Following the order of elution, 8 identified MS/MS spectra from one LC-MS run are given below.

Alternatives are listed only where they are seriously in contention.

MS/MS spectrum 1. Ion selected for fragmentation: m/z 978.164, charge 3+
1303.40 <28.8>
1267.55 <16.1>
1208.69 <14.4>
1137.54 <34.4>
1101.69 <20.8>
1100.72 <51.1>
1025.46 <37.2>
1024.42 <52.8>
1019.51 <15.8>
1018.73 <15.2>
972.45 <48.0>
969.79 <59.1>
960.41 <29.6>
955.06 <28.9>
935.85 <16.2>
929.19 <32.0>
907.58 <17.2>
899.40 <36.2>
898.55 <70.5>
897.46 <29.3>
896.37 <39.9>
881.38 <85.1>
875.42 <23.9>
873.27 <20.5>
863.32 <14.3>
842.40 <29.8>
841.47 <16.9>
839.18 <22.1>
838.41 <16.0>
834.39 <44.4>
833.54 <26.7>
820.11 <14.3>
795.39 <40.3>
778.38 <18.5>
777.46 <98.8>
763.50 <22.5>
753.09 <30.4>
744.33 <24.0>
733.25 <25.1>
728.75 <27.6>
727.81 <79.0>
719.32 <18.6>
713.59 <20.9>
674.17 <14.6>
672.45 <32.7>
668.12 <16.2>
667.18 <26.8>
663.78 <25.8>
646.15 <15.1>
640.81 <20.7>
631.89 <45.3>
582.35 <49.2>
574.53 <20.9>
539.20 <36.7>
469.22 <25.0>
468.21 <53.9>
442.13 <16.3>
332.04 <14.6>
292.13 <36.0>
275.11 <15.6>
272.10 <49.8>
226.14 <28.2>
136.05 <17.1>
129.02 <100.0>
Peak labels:
y2	272.10
y4	468.21
y5	539.20
y6	667.18
y7	795.39
y8	896.37
y9	1024.42
y10	1137.54
y19++	1100.72
y21++	1208.69
y23+++	881.38
b2	292.13
b6	733.25
b11++	663.78
b12++	727.81
b13++	777.46
b14++	834.39
b15++	898.55
b16++	955.06
b18+++	713.59
b2-NH3	275.11
precursor-H2O+++	972.45
immonium Y	136.05
y8 13C	897.46
y9 13C	1025.46
Top candidate: KYPQSEPETEHQVIEIQTQQAPVPR
Est. probability: 0.99

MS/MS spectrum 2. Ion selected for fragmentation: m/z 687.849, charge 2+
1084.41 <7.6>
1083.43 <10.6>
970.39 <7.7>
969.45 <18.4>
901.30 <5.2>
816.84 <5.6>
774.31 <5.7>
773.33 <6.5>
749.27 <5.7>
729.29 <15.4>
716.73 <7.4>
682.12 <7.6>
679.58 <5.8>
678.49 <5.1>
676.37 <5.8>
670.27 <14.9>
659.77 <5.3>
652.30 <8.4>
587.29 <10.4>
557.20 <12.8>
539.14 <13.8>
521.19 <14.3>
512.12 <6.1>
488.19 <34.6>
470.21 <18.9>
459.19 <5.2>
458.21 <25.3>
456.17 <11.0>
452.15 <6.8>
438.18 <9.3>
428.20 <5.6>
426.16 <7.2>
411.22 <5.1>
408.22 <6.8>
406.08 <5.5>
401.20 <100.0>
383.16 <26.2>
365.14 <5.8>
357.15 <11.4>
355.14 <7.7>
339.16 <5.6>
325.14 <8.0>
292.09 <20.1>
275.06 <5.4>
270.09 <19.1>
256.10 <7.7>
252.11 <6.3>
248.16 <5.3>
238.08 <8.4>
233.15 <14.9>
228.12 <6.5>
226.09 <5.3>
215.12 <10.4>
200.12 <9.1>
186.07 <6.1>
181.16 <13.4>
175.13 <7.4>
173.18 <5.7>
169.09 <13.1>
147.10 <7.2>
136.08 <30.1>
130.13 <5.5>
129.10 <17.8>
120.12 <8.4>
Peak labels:
y1	147.10
y2	248.16
y4	458.21
y7	773.33
y9	969.45
y10	1083.43
b2	292.09
b3	406.08
y1-H2O	129.10
b2-NH3	275.06
y4 13C	459.19
y9 13C	970.39
y10 13C	1084.41
Top candidate: YQNPVEADPLTK
Est. probability: 0.99

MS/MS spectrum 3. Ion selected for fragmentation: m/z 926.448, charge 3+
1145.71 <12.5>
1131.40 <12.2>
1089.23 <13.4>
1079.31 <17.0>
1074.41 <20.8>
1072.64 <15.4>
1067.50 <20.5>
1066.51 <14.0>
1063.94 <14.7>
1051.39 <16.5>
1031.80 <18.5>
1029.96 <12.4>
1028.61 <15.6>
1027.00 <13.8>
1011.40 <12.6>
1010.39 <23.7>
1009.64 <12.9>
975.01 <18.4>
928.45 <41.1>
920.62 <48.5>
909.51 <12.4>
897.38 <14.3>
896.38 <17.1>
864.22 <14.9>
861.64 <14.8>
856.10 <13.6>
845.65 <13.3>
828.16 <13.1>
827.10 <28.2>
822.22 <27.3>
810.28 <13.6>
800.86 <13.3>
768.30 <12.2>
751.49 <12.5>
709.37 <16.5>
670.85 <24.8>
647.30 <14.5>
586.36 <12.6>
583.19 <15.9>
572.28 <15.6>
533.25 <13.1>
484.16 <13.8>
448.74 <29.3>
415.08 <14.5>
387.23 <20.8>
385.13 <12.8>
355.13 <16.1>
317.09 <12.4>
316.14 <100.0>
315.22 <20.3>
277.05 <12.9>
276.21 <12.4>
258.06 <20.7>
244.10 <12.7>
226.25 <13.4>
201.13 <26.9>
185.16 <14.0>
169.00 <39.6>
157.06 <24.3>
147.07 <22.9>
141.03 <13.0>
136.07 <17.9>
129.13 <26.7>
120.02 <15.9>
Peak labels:
y1	147.07
y2	276.21
y4	533.25
y7	896.38
y8	1009.64
y13++	864.22
y14++	928.45
b2	185.16
b4	387.23
b9	1051.39
b16++	1010.39
b17++	1066.51
y1-H2O	129.13
a2	157.06
precursor-H2O+++	920.62
immonium F	120.02
immonium Y	136.07
Top candidate: ALDSSYREEYFEDYLHLLKEEK
Est. probability: 0.99

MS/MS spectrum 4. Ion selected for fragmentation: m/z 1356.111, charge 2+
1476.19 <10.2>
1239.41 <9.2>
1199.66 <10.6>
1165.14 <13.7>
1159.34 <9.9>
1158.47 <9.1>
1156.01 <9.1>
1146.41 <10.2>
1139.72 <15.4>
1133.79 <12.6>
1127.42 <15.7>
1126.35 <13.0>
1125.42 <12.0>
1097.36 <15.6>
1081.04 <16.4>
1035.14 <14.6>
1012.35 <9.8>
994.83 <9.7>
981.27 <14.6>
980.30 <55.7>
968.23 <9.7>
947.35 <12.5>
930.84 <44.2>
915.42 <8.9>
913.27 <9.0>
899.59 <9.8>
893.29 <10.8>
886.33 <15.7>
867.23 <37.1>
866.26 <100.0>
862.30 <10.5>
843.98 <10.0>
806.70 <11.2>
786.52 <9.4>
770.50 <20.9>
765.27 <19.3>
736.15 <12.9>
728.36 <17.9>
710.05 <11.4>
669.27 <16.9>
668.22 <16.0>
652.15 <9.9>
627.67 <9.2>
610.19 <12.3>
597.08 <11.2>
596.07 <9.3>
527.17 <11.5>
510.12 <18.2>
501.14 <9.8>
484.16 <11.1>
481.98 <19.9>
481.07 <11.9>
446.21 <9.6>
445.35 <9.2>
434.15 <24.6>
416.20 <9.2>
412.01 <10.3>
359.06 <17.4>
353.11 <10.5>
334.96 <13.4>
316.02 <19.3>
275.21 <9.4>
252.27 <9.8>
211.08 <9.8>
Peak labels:
y2	334.96
y3	481.98
y5	668.22
y7	866.26
y8	980.30
y9	1127.42
b11	1158.47
b4-H2O	412.01
b5-H2O	527.17
b12-H2O	1239.41
y7 13C	867.23
y8 13C	981.27
Top candidate: VNDTDVC[Carbamidomethyl]GSPLVNNVFNPTGEFC[Carbamidomethyl]R
Est. probability: 0.90

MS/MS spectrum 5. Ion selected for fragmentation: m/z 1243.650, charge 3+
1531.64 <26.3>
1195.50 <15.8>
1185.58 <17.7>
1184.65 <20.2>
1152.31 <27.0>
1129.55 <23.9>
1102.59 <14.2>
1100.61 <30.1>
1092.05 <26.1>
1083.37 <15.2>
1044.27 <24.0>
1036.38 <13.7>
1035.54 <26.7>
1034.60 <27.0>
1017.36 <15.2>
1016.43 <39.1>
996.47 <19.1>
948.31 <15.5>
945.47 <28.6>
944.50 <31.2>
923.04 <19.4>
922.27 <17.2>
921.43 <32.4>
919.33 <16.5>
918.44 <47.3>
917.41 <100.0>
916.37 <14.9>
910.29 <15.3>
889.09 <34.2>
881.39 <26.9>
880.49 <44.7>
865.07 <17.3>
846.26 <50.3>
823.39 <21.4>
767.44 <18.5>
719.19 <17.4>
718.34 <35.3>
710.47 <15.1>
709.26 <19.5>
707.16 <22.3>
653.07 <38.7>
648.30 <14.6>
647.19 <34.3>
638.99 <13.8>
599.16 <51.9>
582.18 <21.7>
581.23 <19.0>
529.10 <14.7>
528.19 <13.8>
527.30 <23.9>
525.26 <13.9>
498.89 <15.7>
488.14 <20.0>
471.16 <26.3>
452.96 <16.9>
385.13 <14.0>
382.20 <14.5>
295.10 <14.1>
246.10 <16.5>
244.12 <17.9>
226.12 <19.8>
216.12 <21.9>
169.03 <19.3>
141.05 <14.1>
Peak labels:
y2	246.10
y7	647.19
y8	718.34
y9	846.26
y10	917.41
y11	1016.43
y12	1129.55
y19++	921.43
y30+++	1044.27
b2	169.03
b5	471.16
b6	599.16
b12++	653.07
b13++	709.26
b14	1531.64
b16++	880.49
b17++	944.50
b6-H2O	581.23
b6-NH3	582.18
a2	141.05
b19-H2O++ or y21-NH3++	1034.60
y7 13C	648.30
y8 13C	719.19
y10 13C	918.44
y11 13C	1017.36
Top candidate: APSQSQPMQVLHINLDQPTISQADLVAQAGGSLSVK
Est. probability: 0.90

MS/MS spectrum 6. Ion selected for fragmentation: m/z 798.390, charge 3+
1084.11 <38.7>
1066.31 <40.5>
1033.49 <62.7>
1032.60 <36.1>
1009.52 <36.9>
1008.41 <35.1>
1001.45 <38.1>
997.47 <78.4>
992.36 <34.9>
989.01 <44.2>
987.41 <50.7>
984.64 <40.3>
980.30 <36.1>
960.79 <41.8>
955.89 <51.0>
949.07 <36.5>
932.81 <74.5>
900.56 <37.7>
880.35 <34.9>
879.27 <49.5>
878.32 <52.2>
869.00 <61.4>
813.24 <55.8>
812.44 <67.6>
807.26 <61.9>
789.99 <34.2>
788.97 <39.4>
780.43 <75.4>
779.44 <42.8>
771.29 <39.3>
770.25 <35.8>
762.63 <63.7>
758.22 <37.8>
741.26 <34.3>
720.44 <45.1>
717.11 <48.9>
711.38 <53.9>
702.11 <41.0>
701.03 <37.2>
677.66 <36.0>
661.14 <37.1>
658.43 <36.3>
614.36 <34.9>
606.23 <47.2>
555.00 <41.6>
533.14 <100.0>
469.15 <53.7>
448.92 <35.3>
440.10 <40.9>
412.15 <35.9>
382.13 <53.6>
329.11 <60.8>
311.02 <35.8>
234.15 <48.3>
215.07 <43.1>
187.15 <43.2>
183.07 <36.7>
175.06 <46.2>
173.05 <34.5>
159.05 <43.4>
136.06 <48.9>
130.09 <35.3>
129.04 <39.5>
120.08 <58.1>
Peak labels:
y1	175.06
y4	533.14
y6	741.26
y12++	762.63
y13++	812.44
y14++	869.00
y15++	932.81
y16++	997.47
b4	329.11
b8	770.25
immonium Y	136.06
Top candidate: GGITAEQIVSYLEQYAHPNM[Oxidation]R
Est. probability: 0.90

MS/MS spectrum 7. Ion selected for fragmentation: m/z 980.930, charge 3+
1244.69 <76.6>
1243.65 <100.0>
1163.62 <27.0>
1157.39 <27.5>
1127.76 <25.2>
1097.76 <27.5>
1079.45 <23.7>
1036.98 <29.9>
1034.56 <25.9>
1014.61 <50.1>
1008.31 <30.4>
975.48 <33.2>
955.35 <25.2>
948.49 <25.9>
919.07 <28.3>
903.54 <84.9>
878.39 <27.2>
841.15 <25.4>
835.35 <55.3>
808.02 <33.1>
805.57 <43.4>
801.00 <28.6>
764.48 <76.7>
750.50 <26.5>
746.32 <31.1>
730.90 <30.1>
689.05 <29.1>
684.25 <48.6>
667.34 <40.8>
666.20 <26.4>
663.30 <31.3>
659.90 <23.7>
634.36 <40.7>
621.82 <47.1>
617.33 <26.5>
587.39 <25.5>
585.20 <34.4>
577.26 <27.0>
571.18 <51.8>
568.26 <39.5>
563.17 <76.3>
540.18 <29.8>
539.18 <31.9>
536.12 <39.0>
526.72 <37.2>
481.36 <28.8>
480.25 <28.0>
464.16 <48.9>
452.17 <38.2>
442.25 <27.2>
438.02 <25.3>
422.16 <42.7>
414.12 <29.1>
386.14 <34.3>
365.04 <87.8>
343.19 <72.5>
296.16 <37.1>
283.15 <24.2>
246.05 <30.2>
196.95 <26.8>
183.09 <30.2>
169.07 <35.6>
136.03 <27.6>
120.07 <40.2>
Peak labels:
y2	246.05
y3	343.19
y4	442.25
y5	539.18
y6	667.34
y7	764.48
y8	835.35
y9	948.49
y12	1243.65
y18++	903.54
b4	386.14
b6	571.18
b7	684.25
b16++	750.50
y7-H2O	746.32
b7-H2O	666.20
y12 13C	1244.69
Top candidate: SQAVNAIPAIVAPPVAVVPVVLAPQPVPVK
Est. probability: 0.90

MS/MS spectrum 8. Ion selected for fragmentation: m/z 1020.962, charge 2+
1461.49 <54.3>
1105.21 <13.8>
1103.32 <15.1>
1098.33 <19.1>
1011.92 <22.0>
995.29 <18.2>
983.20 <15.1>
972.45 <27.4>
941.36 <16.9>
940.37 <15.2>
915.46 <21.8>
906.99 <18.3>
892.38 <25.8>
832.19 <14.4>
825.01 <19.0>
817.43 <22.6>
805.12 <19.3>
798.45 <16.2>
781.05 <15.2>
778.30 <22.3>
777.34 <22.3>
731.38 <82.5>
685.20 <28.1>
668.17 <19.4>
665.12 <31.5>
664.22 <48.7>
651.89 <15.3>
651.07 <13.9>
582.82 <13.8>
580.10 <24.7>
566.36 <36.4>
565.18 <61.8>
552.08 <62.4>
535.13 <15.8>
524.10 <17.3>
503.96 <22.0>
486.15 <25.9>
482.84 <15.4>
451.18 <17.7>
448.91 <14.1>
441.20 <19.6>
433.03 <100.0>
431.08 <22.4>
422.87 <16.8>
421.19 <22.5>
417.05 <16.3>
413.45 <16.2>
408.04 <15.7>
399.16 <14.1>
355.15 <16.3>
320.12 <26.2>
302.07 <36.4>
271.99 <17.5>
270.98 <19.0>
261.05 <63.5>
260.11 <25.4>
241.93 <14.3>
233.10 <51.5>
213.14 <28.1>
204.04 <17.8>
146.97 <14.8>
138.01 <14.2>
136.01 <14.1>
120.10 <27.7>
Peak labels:
y1	146.97
y2	260.11
y5	565.18
y6	664.22
y7	777.34
y8	892.38
y13	1461.49
y13++	731.38
b2	261.05
b4	433.03
b5	580.10
a2	233.10
a5	552.08
precursor-H2O++	1011.92
immonium F	120.10
Top candidate: MEGDFPDDLEDIVSSMIK
Est. probability: 0.99

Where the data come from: Organisms in this study: Drosophila melanogaster and Homo sapiens. Enzyme: trypsin. Measurements were performed with Orbitrap Fusion as the instrument. The fragment scans are low resolution (about ±0.5 m/z).